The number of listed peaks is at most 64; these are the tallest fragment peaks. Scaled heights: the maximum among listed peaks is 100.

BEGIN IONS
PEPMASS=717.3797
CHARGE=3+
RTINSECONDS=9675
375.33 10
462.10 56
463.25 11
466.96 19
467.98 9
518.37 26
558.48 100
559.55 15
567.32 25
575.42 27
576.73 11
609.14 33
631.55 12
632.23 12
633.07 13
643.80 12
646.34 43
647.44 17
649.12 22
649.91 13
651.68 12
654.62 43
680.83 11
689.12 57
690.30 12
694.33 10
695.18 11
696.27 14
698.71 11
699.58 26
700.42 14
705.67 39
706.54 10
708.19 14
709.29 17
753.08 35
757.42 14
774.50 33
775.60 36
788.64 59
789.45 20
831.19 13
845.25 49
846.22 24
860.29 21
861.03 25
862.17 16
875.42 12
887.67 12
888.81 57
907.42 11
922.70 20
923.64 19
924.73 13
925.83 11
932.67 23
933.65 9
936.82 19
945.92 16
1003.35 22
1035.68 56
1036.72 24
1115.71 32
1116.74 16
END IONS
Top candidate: KIEFEQFLPMLQAISNNK
Match probability: 99%
Next best: none found
Formula: C98H156N24O28S
Precursor mass error: -3.2 ppm
Intensity explained: 46%
Bonds covered: 10 of 17
Precursor neutral mass: 2149.117 Da
Fragment ions: 375.33 = y3, 462.10 = b7^2+, 518.37 = b4, 558.48 = y10^2+, 575.42 = y5, 646.34 = y6, 689.12 = b11^2+, 774.50 = y7, 775.60 = b6, 788.64 = b13^2+, 845.25 = b14^2+, 887.67 = y8, 888.81 = b15^2+, 1035.68 = b8, 1036.72 = b8 isotope, 1115.71 = y10, 1116.74 = y10 isotope

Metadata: The biological source of the sample is Sus scrofa domesticus. Recorded for this sample: material: decellularized breast fatty tissue extracellular matrix. Protease: trypsin. For these measurements the instrument was LTQ Orbitrap Elite. Fragments were measured at unit resolution, so match them within 0.5 m/z.